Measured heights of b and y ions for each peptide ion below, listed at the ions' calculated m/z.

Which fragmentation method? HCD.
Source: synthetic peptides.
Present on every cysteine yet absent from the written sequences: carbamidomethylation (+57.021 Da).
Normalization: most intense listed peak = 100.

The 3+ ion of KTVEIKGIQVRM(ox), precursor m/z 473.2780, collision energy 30
<645.366, 100> = y11(2+)
<594.842, 59> = y10(2+)
<719.387, 50> = y6
<549.281, 32> = y4
<480.787, 28> = y8(2+)
<424.245, 21> = y7(2+)
<545.308, 20> = y9(2+)
<421.223, 13> = y3
<571.345, 13> = b5
<847.482, 13> = y7
<458.261, 9> = b4
<662.365, 8> = y5
<322.154, 6> = y2
<230.150, 5> = b2
<166.053, 4> = y1
<960.566, 4> = y8
<1089.609, 4> = y9
<699.440, 3> = b6
<756.461, 3> = b7
<435.276, 2> = b8(2+)
<329.218, 2> = b3
<626.890, 2> = b11(2+)
<548.840, 2> = b10(2+)
<275.144, 2> = y4(2+)
<331.686, 2> = y5(2+)
<378.734, 1> = b7(2+)
<360.197, 1> = y6(2+)
<499.306, 1> = b9(2+)
<869.545, 1> = b8
<350.224, 1> = b6(2+)

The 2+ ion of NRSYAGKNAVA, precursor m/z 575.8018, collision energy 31
<481.744, 100> = b9(2+)
<777.400, 66> = b7
<446.225, 41> = b8(2+)
<592.284, 37> = b5
<531.278, 33> = b10(2+)
<649.305, 32> = b6
<521.247, 15> = b4
<189.123, 13> = y2
<891.443, 13> = b8
<962.480, 11> = b9
<389.204, 7> = b7(2+)
<271.151, 6> = b2
<358.183, 5> = b3

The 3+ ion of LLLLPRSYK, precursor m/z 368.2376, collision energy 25
<650.362, 100> = y5
<438.769, 54> = y7(2+)
<227.175, 44> = b2
<325.685, 31> = y5(2+)
<495.311, 30> = y8(2+)
<763.446, 22> = y6
<382.227, 21> = y6(2+)
<147.113, 5> = y1
<876.530, 4> = y7
<340.259, 2> = b3
<553.309, 2> = y4
<310.176, 1> = y2
<397.208, 1> = y3

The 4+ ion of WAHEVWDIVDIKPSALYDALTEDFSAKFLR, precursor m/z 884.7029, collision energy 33
<1022.523, 100> = y18(2+)
<1213.621, 79> = y10
<623.294, 66> = b5
<395.183, 63> = b3
<721.436, 56> = y6
<1112.573, 52> = y9
<983.531, 50> = y8
<868.504, 50> = y7
<1251.579, 47> = b10
<524.225, 47> = b4
<435.271, 46> = y3
<924.400, 45> = b7
<1037.484, 42> = b8
<607.314, 39> = y10(2+)
<175.119, 37> = y1
<434.756, 30> = y7(2+)
<1364.663, 29> = b11
<634.404, 28> = y5
<563.366, 28> = y4
<930.986, 25> = b16(2+)
<492.269, 24> = y8(2+)
<809.373, 23> = b6
<838.925, 23> = b14(2+)
<838.420, 22> = y14(2+)
<519.246, 22> = b8(2+)
<1136.552, 21> = b9
<1326.705, 21> = y11
<626.293, 20> = b10(2+)
<462.704, 19> = b7(2+)
<663.856, 17> = y11(2+)
<1086.570, 16> = y19(2+)
<556.790, 15> = y9(2+)
<1105.549, 15> = b19(2+)
<724.716, 13> = y19(3+)
<288.203, 13> = y2
<1397.742, 13> = y12
<361.221, 12> = y6(2+)
<1512.769, 12> = y13
<930.481, 11> = y16(2+)
<1676.843, 11> = b14
<699.375, 9> = y12(2+)
<1143.112, 8> = y20(2+)
<973.997, 8> = y17(2+)
<894.962, 8> = y15(2+)
<756.888, 8> = y13(2+)
<682.018, 8> = y18(3+)
<1675.833, 7> = y14
<282.187, 7> = y4(2+)
<874.444, 7> = b15(2+)
<568.780, 7> = b9(2+)
<1012.517, 6> = b17(2+)
<871.471, 6> = y23(3+)
<258.124, 5> = b2
<762.411, 5> = y20(3+)
<795.409, 4> = b13(2+)
<317.705, 4> = y5(2+)

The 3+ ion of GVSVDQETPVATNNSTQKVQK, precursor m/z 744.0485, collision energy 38
<157.097, 100> = b2
<244.129, 81> = b3
<1414.765, 55> = y13
<1218.644, 55> = y11
<147.113, 51> = y1
<707.886, 50> = y13(2+)
<1147.607, 36> = y10
<374.240, 28> = y3
<502.335, 28> = y4
<275.171, 27> = y2
<1046.559, 26> = y9
<731.441, 22> = y6
<609.826, 22> = y11(2+)
<818.473, 21> = y7
<932.516, 18> = y8
<630.393, 16> = y5
<944.474, 16> = y17(2+)
<1317.712, 13> = y12
<574.307, 10> = y10(2+)

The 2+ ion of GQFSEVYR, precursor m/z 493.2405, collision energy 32
<800.394, 100> = y6
<653.325, 62> = y5
<186.087, 51> = b2
<437.251, 19> = y3
<566.293, 19> = y4
<338.182, 12> = y2
<175.119, 11> = y1
<333.156, 3> = b3
<327.166, 1> = y5(2+)
<400.701, 1> = y6(2+)

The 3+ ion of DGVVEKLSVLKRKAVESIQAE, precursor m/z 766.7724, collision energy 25
<148.060, 100> = y1
<1040.599, 89> = b10
<1040.610, 89> = b19(2+)
<976.581, 76> = b18(2+)
<219.098, 74> = y2
<272.124, 43> = b3
<347.156, 26> = y3
<1014.097, 24> = y18(2+)
<1076.128, 22> = b20(2+)
<964.562, 19> = y17(2+)
<371.193, 14> = b4
<812.001, 14> = b15(2+)
<920.039, 14> = b17(2+)

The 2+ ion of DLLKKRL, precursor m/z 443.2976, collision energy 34
<544.393, 100> = y4
<657.477, 70> = y5
<329.242, 55> = y5(2+)
<416.298, 46> = y3
<229.118, 34> = b2
<385.784, 34> = y6(2+)
<272.700, 15> = y4(2+)
<377.750, 8> = b6(2+)
<288.203, 7> = y2
<342.202, 2> = b3
<132.102, 1> = y1
<770.561, 1> = y6
<598.392, 1> = b5

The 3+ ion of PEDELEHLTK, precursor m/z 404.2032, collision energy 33
<147.113, 100> = y1
<471.172, 39> = b4
<248.160, 38> = y2
<425.682, 37> = b7(2+)
<227.103, 33> = b2
<361.245, 27> = y3
<342.130, 26> = b3
<627.346, 26> = y5
<498.303, 24> = y4
<249.655, 18> = y4(2+)
<740.430, 15> = y6
<713.299, 15> = b6
<584.256, 13> = b5
<557.275, 10> = y9(2+)

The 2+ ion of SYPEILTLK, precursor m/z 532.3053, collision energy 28
<407.258, 100> = y7(2+)
<813.508, 48> = y7
<251.103, 8> = b2
<587.413, 5> = y5
<716.455, 4> = y6
<474.329, 2> = y4
<361.245, 2> = y3
<147.113, 1> = y1
<488.789, 1> = y8(2+)
<260.197, 1> = y2

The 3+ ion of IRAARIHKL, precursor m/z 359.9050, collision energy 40
<284.688, 100> = b5(2+)
<409.759, 21> = b7(2+)
<132.102, 20> = y1
<412.267, 20> = b4
<270.192, 17> = b2
<341.230, 15> = b3
<681.452, 14> = b6
<482.812, 12> = y8(2+)
<568.368, 7> = b5
<260.197, 7> = y2
<473.806, 6> = b8(2+)
<397.256, 3> = y3
<510.340, 3> = y4